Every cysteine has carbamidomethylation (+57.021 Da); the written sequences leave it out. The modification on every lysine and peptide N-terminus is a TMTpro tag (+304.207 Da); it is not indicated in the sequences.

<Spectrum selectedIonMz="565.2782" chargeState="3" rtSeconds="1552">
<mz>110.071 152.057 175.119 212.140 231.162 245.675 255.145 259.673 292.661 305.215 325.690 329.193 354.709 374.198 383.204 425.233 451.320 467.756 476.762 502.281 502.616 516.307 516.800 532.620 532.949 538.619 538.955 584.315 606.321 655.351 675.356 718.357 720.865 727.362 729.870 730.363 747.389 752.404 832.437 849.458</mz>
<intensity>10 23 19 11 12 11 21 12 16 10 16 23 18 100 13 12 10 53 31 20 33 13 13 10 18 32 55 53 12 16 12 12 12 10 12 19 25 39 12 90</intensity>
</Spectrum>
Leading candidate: RGCS[Phospho]PPAPAGSPR
Estimated probability: 99%
Modifications: phosphorylation on S4
Formula: C61[13C]7H114N21[15N]2O23PS
Intensity explained: 50%
Backbone bonds with an ion: 7 of 12
Source protein: Protein FAM117A (FAM117A, Q9C073)
Observed mass: 1692.813 Da
Annotation:
mz,ion
175.12,y1
231.16,b1^2
255.15,y2-NH3
259.67,b2^2
292.66,y6^2
305.22,intact tag
374.20,b4-H3PO4^2
425.23,y9^2
532.62,p-H3PO4^3
532.95,p-H3PO4^3 M+1
584.32,y6
655.35,y7
747.39,b4-H3PO4
752.40,y8
832.44,y9-NH3
849.46,y9

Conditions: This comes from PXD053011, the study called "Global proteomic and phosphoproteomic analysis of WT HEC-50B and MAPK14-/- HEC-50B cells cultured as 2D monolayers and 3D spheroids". Sample origin: Homo sapiens. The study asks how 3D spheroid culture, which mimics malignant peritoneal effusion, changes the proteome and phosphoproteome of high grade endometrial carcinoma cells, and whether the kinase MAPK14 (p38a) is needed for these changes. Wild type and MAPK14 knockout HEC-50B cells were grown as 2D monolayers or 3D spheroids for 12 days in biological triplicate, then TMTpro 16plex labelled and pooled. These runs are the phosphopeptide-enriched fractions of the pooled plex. Sample conditions: strain: HEC-50B; material: cells; time: 12 days culture; extract: phosphopeptides (Fe-NTA enrichment); mixed conditions: wild type and MAPK14 knockout, 2D monolayer and 3D spheroid; fraction: 2. Proteolysis: trypsin. Instrument = Orbitrap Exploris 480; fragmentation = HCD.